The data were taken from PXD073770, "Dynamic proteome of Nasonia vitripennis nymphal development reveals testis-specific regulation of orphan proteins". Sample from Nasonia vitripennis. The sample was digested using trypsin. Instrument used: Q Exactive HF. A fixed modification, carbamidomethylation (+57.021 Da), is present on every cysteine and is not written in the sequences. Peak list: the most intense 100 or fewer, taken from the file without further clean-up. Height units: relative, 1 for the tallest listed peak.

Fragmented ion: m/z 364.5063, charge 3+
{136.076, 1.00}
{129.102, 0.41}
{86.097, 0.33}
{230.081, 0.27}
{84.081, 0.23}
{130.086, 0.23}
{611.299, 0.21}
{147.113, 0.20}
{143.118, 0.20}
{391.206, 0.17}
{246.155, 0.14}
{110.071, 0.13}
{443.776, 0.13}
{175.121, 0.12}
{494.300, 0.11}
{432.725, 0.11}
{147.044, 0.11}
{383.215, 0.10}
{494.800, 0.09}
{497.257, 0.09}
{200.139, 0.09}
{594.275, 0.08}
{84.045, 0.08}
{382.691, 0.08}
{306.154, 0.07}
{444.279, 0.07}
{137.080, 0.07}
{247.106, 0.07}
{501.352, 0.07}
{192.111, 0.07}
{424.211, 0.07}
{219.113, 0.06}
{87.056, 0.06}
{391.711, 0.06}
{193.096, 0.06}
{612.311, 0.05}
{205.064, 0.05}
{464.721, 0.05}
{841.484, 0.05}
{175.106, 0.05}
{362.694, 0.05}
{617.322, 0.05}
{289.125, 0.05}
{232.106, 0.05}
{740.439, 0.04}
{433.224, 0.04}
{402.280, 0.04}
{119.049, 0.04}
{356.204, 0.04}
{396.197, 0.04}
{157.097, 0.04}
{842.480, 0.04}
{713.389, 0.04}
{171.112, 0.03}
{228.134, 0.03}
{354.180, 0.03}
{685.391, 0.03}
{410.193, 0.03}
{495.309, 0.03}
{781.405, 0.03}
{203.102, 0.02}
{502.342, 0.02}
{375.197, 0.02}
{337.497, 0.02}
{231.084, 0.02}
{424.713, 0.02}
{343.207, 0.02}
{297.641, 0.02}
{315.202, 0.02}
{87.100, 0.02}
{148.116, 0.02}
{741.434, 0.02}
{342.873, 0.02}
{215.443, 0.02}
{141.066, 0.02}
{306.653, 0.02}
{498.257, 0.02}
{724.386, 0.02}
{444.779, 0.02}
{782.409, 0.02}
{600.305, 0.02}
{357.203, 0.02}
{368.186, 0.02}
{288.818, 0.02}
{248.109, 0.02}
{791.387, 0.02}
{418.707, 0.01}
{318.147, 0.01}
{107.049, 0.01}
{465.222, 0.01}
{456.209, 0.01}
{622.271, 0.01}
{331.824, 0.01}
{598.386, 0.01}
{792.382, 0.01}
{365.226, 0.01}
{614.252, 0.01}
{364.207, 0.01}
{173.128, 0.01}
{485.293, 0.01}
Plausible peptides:
1. YM[Oxidation]GLNNHAR: 0.99
Calculated monoisotopic mass: 1090.4978 Da
Error: -0.7 ppm
Cleavages seen: 8 of 8
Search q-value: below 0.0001
Protein match: Isocitrate dehydrogenase [NAD] subunit, mitochondrial (100115212, A0A7M7Q8T7)
Location: 325-333
Order not shown by the fragments: none
Annotated peaks:
175.121  y1+
246.155  y2+
383.215  y3+
192.111  y3++
497.257  y4+
611.299  y5+
306.154  y5++
724.386  y6+
362.694  y6++
781.405  y7+
391.206  y7++
464.721  y8++
594.275  y5-NH3+
297.641  y5-NH3++
354.180  y6-NH3++
382.691  y7-NH3++
432.725  y8-CH4SO++
456.209  y8-NH3++
247.106  b2-CH4SO+
143.118  int GL-CO
171.112  int GL
200.139  int LN-CO
205.064  int M[Oxidation]G
228.134  int LN
318.147  int M[Oxidation]GL
86.097  immonium L/I
87.056  immonium N
110.071  immonium H
136.076  immonium Y
87.100  immonium L/I isotope
137.080  immonium Y isotope
248.109  b2-CH4SO+ isotope
306.653  y5++ isotope
391.711  y7++ isotope
433.224  y8-CH4SO++ isotope
465.222  y8++ isotope
498.257  y4+ isotope
782.409  y7+ isotope